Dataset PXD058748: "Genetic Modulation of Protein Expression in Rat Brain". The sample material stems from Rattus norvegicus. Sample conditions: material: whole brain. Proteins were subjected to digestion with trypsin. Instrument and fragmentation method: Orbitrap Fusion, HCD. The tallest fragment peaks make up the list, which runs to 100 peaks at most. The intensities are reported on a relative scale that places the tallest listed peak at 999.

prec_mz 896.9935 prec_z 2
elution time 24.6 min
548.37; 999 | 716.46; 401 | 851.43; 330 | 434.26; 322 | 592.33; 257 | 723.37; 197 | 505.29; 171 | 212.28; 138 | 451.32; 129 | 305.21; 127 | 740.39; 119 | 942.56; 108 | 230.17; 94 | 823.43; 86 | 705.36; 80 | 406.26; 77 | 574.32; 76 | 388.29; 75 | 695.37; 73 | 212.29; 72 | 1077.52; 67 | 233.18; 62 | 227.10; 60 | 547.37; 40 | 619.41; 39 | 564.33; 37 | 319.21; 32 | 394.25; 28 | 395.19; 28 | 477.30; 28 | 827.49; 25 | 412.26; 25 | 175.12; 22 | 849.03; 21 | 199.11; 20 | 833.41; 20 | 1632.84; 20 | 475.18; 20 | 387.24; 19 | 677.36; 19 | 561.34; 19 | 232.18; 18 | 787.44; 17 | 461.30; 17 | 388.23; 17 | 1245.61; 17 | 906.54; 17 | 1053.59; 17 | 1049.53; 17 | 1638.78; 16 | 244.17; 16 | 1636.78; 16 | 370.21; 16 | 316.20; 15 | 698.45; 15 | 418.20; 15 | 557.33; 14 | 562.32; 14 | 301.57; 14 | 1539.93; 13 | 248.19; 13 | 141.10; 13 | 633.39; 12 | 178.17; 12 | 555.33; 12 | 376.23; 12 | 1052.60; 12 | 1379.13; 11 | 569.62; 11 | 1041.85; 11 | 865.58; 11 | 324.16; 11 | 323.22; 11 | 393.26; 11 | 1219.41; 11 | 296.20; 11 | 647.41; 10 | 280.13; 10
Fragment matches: y1 +K[TMTpro] at 451.32 | y2 +P at 548.37 | y3 +A at 619.41 | y4 +P at 716.46 | y6 +PE at 942.56 | b1 +[TMTpro]-E at 434.26 | b2 +A at 505.29 | b3 +S at 592.33 | b4 +M at 723.37 | b5 +Q at 851.43 | b7 +PE at 1077.52 | b9 +PA at 1245.61 | y4-H2O at 698.45 | y5-H2O at 827.49 | y7-H2O at 1052.60 | y7-NH3 at 1053.59 | b3-H2O at 574.32 | b4-H2O at 705.36 | b5-H2O at 833.41 | a1 at 406.26 | a2 at 477.30 | a3 at 564.33 | a4 at 695.37 | a5 at 823.43 | a7 at 1049.53 | int. PE-CO at 199.11 | int. PE at 227.10 | int. PEP at 324.16 | int. PEPA at 395.19 | cleaved tag at 305.21
Proposed peptides: {"[TMTpro]-EASMQPEPAPK[TMTpro]": "99%"}
Modifications: a TMTpro tag on the N-terminus and a TMTpro tag on K11
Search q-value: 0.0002
From protein: Inter-alpha-trypsin inhibitor heavy chain 5 (Itih5, M0RAR2)
Residues: 698-708
Taxon: Rattus norvegicus